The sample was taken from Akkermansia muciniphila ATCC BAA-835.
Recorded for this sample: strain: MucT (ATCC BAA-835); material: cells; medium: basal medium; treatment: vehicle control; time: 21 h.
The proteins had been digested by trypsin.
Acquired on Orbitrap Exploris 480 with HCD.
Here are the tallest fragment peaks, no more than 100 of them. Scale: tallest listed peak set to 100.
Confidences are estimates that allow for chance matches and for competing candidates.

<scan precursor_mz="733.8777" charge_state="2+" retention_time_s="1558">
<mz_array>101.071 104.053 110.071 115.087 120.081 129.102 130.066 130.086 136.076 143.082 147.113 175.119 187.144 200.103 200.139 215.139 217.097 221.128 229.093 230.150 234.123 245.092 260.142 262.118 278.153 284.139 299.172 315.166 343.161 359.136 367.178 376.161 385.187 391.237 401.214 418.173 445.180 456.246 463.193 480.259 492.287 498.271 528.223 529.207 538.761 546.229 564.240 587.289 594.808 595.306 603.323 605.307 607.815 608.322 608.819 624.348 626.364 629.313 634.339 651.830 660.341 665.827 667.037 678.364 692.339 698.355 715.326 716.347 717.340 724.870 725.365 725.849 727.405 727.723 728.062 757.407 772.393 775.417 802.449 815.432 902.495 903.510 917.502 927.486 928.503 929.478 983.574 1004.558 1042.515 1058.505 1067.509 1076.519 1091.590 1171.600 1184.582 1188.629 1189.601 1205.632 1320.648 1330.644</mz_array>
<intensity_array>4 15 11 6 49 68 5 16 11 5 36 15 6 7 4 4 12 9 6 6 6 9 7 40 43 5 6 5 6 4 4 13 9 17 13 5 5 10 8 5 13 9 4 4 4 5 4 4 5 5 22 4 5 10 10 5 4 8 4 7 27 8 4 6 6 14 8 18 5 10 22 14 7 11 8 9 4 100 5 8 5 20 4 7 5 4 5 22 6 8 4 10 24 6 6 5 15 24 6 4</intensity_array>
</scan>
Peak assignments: 147.113 y1, 278.153 y2, 391.237 y3, 492.287 y4, 678.364 y5, 775.417 y6, 903.510 y7, 1004.558 y8, 1091.590 y9, 1205.632 y10, 603.323 y10++, 660.341 y11++, 262.118 b2, 376.161 b3, 463.193 b4, 564.240 b5, 692.339 b6, 1076.519 b9, 538.761 b9++, 1189.601 b10, 595.306 b10++, 1320.648 b11, 129.102 y1-H2O, 130.086 y1-NH3, 260.142 y2-H2O, 757.407 y6-H2O, 594.808 y10-NH3++, 245.092 b2-NH3, 359.136 b3-NH3, 445.180 b4-H2O, 546.229 b5-H2O, 1058.505 b9-H2O, 1171.600 b10-H2O, 234.123 a2, 724.870 precursor-H2O++, 725.365 precursor-NH3++, 187.144 int TL-CO, 215.139 int TL, 229.093 int NN, 230.150 int TK, 284.139 int PW, 367.178 int PWT-H2O, 385.187 int PWT, 498.271 int PWTL, 629.313 int PWTLM, 104.053 imm M, 120.081 imm F
Rank 1: FNNSTKPWTLMK 99%
Modified residues: none | Formula: C67H103N17O18S | Theoretical neutral mass: 1465.7388 Da | Explained intensity: 68% | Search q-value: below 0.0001 | Species: Akkermansia muciniphila | Neutral mass: 1465.741 Da | Residues whose order the peaks leave open: none